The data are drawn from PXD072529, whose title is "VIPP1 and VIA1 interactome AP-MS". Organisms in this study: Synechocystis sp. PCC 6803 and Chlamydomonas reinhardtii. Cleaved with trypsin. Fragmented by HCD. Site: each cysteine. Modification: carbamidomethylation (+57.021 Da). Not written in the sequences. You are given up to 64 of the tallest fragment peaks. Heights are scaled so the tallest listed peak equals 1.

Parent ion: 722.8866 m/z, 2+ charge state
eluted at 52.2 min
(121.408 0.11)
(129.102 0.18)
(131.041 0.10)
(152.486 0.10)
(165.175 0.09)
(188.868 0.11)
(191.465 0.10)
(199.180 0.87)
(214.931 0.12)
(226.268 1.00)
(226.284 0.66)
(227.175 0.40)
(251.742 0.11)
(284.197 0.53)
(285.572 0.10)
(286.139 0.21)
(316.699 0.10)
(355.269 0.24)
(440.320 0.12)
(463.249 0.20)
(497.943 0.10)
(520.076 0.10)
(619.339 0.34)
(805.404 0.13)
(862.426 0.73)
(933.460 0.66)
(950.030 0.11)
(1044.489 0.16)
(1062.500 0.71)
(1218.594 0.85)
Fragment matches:
mz,ion
129.102,y1-H2O
199.180,a2
227.175,b2
284.197,b3
286.139,internal-GVE
463.249,y4
619.339,y6
805.404,y8
862.426,y9
933.460,y10
1044.489,y11-H2O
1062.500,y11
1218.594,y13
Best match: LIGVEAGGEGVNTTK [99%]
Modifications: none
Chemical formula: C61H105N17O23
Calculated mass: 1443.7569 Da
Bond coverage: 8 of 14
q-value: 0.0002
Measured neutral mass: 1443.759 Da
Residues the ladder does not order: G8-E9, G10-V11, N12-K15